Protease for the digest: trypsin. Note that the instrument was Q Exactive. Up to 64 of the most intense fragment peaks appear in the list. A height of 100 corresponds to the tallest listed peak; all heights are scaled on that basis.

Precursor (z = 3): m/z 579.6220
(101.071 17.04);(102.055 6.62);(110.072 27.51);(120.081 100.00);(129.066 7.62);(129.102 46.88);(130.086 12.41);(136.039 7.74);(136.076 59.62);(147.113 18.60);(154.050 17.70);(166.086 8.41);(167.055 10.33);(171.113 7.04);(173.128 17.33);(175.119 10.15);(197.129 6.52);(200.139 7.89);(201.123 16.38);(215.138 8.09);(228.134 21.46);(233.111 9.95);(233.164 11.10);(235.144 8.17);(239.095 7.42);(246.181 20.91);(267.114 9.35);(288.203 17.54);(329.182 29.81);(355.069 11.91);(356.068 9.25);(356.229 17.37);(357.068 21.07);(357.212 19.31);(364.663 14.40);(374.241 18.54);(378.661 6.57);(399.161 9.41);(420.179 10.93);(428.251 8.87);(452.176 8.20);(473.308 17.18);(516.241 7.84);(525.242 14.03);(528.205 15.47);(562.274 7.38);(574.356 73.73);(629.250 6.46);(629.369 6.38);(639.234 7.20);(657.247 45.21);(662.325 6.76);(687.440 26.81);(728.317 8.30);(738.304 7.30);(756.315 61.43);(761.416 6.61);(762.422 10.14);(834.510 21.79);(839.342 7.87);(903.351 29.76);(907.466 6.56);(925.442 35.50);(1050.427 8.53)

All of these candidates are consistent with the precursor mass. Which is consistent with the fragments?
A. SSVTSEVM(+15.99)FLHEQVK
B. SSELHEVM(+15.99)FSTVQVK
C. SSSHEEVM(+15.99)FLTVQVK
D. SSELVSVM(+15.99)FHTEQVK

Answer: C
The matched b and y ions number 3 for A, 5 for B, 15 for C and 3 for D.

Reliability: 0.99
Fragment annotation: y1 = 147.113, y2 = 246.181, y3 = 374.241, y4 = 473.308, y5 = 574.356, y6 = 687.440, y7 = 834.510, b4 = 399.161, b5 = 528.205, b6 = 657.247, b7 = 756.315, b7 2+ = 378.661, b8 = 903.351, b8 2+ = 452.176, b9 = 1050.427, y1-H2O = 129.102, y1-NH3 = 130.086, y3-H2O = 356.229, y3-NH3 = 357.212, b6-H2O = 639.234, b7-H2O = 738.304, a6 = 629.250, a7 = 728.317, TV-CO internal = 173.128, LT-H2O internal = 197.129, VQ-CO internal = 200.139, TV internal = 201.123, LT internal = 215.138, VQ internal = 228.134, TVQ internal = 329.182, TVQV internal = 428.251, immonium Q = 101.071, immonium E = 102.055, immonium H = 110.072, immonium F = 120.081